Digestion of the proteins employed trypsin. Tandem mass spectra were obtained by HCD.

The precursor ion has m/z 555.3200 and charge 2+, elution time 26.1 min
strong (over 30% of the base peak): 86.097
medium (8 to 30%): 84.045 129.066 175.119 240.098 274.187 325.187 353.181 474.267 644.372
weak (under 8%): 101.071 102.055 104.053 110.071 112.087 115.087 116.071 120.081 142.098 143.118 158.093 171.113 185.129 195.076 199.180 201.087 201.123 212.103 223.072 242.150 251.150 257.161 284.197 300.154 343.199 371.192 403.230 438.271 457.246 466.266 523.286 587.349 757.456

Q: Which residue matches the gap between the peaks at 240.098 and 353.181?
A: Here the gap is 113.083, a match for leucine or isoleucine (L/I) with its residue mass of 113.084.

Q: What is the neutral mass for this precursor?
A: Neutral mass = 2 × (m/z − 1.00728) = 1108.625 Da.

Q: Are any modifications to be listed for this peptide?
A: Yes. Mods: cyclisation to pyroglutamate on the N-terminus.

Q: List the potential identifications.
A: (pyro)-QQIIGLAEVR, high, 99%

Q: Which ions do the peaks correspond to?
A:
L/I immonium 86.097
y6 644.372
b2 240.098
y2 274.187
y1 175.119
b3 353.181
a3 325.187
a1 84.045
y4 474.267
y7 757.456
a2 212.103
internal AE 201.087
y2-NH3 257.161
y1-NH3 158.093
internal IG 171.113
internal QI 242.150
internal IG-CO 143.118
y3 403.230
y5 587.349
internal GLAE 371.192
internal IIG 284.197
b4 466.266
R-NH3 immonium 112.087
a4 438.271
b5 523.286
E immonium 102.055
internal LA 185.129
b2-NH3 223.072
internal AEV 300.154
Q immonium 101.071

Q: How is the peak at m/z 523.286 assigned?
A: m/z 523.286 = b5; the first 5 residues (QQIIG), charge 1+.

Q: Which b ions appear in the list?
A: b2, b3, b4 and b5.

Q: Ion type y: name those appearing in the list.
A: y1, y2, y3, y4, y5, y6 and y7.

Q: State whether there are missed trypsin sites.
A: Count: 0.